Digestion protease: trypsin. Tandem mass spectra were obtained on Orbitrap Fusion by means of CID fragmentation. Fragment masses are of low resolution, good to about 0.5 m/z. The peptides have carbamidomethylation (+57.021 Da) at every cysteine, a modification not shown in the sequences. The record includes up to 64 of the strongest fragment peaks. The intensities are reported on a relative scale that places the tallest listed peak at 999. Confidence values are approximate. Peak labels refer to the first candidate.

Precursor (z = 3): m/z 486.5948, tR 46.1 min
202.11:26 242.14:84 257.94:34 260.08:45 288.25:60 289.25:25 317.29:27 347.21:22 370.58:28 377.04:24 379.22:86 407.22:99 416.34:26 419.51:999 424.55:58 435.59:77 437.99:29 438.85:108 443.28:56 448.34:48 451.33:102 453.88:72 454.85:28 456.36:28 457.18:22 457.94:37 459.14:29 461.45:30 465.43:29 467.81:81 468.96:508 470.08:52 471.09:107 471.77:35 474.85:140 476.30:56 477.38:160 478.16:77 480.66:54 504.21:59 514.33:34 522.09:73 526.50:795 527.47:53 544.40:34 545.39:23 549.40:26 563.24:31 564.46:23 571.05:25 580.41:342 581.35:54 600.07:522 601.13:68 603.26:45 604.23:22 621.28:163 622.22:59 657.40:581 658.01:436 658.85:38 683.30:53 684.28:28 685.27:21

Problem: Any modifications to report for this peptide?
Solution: No, none to report.

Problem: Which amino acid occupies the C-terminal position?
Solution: The residue is arginine (R).

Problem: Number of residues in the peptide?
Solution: 13 residues in total.

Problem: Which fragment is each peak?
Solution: 288.25 y2+ +LR; 419.51 y7++; 468.96 y8++ +V; 526.50 y9++ +D; 600.07 y10++ +F; 657.40 y11++ +D; 438.85 y11+++; 467.81 y12+++ +S; 260.08 b3+ +GSD; 407.22 b4+ +F; 621.28 b6+ +DV; 242.14 b3-H2O+; 477.38 b9-H2O++; 379.22 a4+; 622.22 b6+ M+1

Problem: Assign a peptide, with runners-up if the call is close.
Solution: GSDFDVPRPQALR
P(correct): 0.99

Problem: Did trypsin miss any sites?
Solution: Zero.

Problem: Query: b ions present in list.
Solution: b3, b4 and b6.

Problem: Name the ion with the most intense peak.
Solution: m/z 419.51 is assigned as y7++, that is, the last 7 residues (PRPQALR), charge 2+.